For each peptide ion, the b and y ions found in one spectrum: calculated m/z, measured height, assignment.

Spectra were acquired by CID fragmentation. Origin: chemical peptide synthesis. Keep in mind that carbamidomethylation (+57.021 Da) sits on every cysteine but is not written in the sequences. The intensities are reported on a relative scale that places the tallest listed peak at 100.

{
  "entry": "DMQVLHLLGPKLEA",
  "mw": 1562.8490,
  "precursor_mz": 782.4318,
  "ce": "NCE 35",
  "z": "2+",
  "mz": [247.075, 332.182, 364.221, 375.133, 420.763, 460.277, 474.202, 489.293, 504.271, 545.835, 552.797, 557.329, 587.286, 595.369, 614.351, 616.845, 659.398, 673.387, 724.345, 727.435, 737.908, 837.429, 840.519, 950.513, 977.578, 1007.534, 1090.662, 1104.587, 1189.730, 1232.682, 1317.789, 1345.766],
  "intensity": [3, 3, 2, 16, 1, 5, 14, 2, 1, 2, 2, 21, 11, 2, 53, 7, 29, 39, 67, 31, 95, 46, 22, 100, 46, 44, 31, 3, 14, 10, 2, 2],
  "ion": ["b2", "y3", "y7^2", "b3", "y8^2", "y4", "b4", "y9^2", "b9^2", "y10^2", "b10^2", "y5", "b5", "y11^2", "y6", "b11^2", "y12^2", "b12^2", "b6", "y7", "b13^2", "b7", "y8", "b8", "y9", "b9", "y10", "b10", "y11", "b11", "y12", "b12"]
}

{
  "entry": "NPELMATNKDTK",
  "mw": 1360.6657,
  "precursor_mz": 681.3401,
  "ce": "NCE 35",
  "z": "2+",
  "mz": [212.103, 248.160, 341.146, 363.187, 454.230, 491.282, 511.271, 557.763, 575.792, 585.270, 605.325, 608.287, 624.319, 656.307, 706.373, 757.355, 777.410, 871.398, 908.451, 999.493, 1021.535, 1114.520, 1150.577, 1215.567],
  "intensity": [8, 41, 19, 8, 19, 4, 4, 2, 18, 10, 11, 5, 58, 11, 25, 5, 50, 1, 70, 2, 38, 100, 6, 11],
  "ion": ["b2", "y2", "b3", "y3", "b4", "y4", "y9^2", "b10^2", "y10^2", "b5", "y5", "b11^2", "y11^2", "b6", "y6", "b7", "y7", "b8", "y8", "b9", "y9", "b10", "y10", "b11"]
}

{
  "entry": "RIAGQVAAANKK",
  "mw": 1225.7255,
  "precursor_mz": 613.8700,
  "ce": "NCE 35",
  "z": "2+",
  "mz": [270.192, 275.208, 341.230, 348.711, 384.230, 389.251, 398.251, 415.248, 419.748, 460.288, 476.770, 479.277, 526.310, 531.325, 535.819, 540.817, 602.362, 625.378, 696.415, 701.430, 767.452, 829.489, 838.489, 886.510, 952.532, 957.548, 1070.632, 1080.627],
  "intensity": [8, 10, 8, 21, 16, 17, 2, 3, 6, 23, 2, 2, 8, 28, 34, 3, 22, 19, 49, 7, 86, 5, 100, 9, 68, 2, 4, 81],
  "ion": ["b2", "y2", "b3", "b7^2", "b8^2", "y3", "b4", "y8^2", "b9^2", "y4", "b10^2", "y10^2", "b5", "y5", "y11^2", "b11^2", "y6", "b6", "b7", "y7", "b8", "y8", "b9", "y9", "b10", "y10", "y11", "b11"]
}

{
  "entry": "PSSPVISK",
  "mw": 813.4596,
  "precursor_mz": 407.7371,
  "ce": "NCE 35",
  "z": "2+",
  "mz": [147.113, 185.092, 234.145, 272.124, 315.695, 347.229, 446.297, 468.245, 543.350, 581.329, 630.382, 668.361, 717.414],
  "intensity": [4, 24, 17, 12, 1, 11, 4, 7, 44, 10, 100, 4, 76],
  "ion": ["y1", "b2", "y2", "b3", "y6^2", "y3", "y4", "b5", "y5", "b6", "y6", "b7", "y7"]
}

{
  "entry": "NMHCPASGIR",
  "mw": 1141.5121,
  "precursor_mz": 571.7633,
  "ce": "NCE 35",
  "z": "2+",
  "mz": [175.119, 345.224, 380.692, 383.150, 432.257, 449.222, 503.294, 514.742, 543.180, 600.346, 711.270, 760.377, 798.302, 897.436, 968.408],
  "intensity": [2, 2, 4, 10, 3, 100, 2, 13, 19, 56, 1, 48, 2, 14, 2],
  "ion": ["y1", "y3", "y7^2", "b3", "y4", "y8^2", "y5", "y9^2", "b4", "y6", "b6", "y7", "b7", "y8", "b9"]
}

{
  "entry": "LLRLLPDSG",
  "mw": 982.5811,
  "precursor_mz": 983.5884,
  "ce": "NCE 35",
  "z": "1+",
  "mz": [375.151, 383.277, 496.361, 609.445, 757.420, 821.524, 870.504, 908.556],
  "intensity": [2, 4, 2, 5, 2, 100, 1, 16],
  "ion": ["y4", "b3", "b4", "b5", "y7", "b7", "y8", "b8"]
}

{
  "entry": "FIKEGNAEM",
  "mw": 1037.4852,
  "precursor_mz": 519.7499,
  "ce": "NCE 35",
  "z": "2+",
  "mz": [150.058, 261.160, 279.101, 350.138, 380.703, 389.255, 445.224, 446.216, 464.181, 575.319, 650.245, 689.362, 760.399, 778.340, 889.441, 891.424],
  "intensity": [5, 40, 46, 4, 14, 5, 40, 1, 2, 2, 13, 6, 42, 100, 39, 4],
  "ion": ["y1", "b2", "y2", "y3", "b7^2", "b3", "b8^2", "y8^2", "y4", "b5", "y6", "b6", "b7", "y7", "b8", "y8"]
}